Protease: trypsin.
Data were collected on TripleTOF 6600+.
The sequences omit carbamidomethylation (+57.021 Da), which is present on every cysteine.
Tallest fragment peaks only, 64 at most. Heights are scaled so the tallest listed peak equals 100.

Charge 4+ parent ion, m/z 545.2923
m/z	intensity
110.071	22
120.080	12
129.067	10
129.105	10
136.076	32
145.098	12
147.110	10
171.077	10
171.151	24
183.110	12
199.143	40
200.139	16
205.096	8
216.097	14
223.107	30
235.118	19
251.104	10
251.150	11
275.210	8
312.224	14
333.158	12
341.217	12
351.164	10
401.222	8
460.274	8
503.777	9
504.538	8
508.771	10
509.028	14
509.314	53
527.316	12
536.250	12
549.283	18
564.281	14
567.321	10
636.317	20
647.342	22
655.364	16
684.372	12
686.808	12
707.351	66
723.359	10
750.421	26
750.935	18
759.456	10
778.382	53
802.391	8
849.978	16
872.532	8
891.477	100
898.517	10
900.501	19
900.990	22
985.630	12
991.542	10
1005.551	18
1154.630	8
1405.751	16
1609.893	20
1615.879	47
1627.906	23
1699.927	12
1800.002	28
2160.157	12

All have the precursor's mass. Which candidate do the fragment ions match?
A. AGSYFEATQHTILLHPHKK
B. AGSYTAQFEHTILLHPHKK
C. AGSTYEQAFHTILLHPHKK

Answer: B, AGSYTAQFEHTILLHPHKK. Series b and y, matched ions: 9 for A, 12 for B and 8 for C.

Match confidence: almost certain, 99%
Assignments:
275.210 y2
509.314 y4
759.456 y6
872.532 y7
985.630 y8
750.421 y12++
1627.906 y13
849.978 y14++
1800.002 y15
900.501 y15++
129.067 b2
216.097 b3
1609.893 y13-H2O
891.477 y15-H2O++
110.071 immonium H
120.080 immonium F
136.076 immonium Y
Further peaks fit a co-eluting peptide: VVLAASICTR, charge 2, m/z 545.31; its peaks: b2 199.143, y4 549.283, y5 636.317, y6 707.351, y7 778.382